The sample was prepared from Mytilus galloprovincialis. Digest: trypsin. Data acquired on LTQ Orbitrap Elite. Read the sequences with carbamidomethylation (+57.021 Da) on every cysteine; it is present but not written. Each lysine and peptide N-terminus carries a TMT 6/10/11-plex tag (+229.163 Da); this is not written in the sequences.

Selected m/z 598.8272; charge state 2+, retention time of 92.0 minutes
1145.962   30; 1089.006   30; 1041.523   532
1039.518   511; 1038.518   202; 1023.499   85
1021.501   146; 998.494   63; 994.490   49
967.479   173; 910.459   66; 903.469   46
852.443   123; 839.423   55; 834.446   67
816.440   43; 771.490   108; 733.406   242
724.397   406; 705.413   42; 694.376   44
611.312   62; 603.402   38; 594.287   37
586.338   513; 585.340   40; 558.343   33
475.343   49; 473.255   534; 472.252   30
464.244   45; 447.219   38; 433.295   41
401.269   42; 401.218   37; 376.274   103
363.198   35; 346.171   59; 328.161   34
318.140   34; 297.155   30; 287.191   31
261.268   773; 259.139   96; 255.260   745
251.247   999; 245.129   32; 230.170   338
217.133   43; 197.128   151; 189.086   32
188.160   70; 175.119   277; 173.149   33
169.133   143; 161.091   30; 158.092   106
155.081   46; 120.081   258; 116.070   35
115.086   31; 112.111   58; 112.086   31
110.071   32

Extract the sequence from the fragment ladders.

Precursor at m/z 598.8272 and 2+, hence neutral mass 1195.640 Da.

We read the y series from the C-terminus, starting from water plus a proton (19.018):
y1 175.119: +156.101 = R
y3 363.198: +188.079 = possibly G + M, or S + T (order not shown)
y4 464.244: +101.046 = T
y5 611.312: +147.068 = F
y6 724.397: +113.085 = L/I
y7 839.423: +115.026 = D
y8 910.459: +71.036 = A
The whole peptide (MH+) lies 286.19 above the last y ion, matching G with the terminal +229.16

b series (read from the N-terminus; start 1.007, a proton):
b1 287.191: +286.184 = G with the terminal +229.16
b? 473.255: +186.064 = possibly W, or A + D, or E + G (order not shown)
b? 586.338: +113.083 = L/I
b? 733.406: +147.068 = F
b? 834.446: +101.040 = T
What remains between the final b ion and the whole peptide (MH+, less water)? 344.19 = residues left unassigned

Partial sequence: GADLFT<188.079>R. L stands for leucine or isoleucine, which have the same mass.

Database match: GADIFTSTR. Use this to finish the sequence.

ST weighs 188.080, for the gap of 188.079.
The peptide's calculated mass is 1195.640 Da.

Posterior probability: 0.99
Assignments: {"473.255": "b3", "586.338": "b4", "724.397": "y6", "230.170": "intact tag", "175.119": "y1", "120.081": "immonium F", "733.406": "b5", "158.092": "y1-NH3", "259.139": "y2-NH3", "834.446": "b6", "910.459": "y8", "611.312": "y5", "346.171": "y3-NH3", "839.423": "y7", "903.469": "b7-H2O", "464.244": "y4", "816.440": "b6-H2O", "705.413": "a5", "447.219": "y4-NH3", "594.287": "y5-NH3", "363.198": "y3", "558.343": "a4", "287.191": "b1", "112.086": "immonium R-NH3", "297.155": "y5-H2O²⁺"}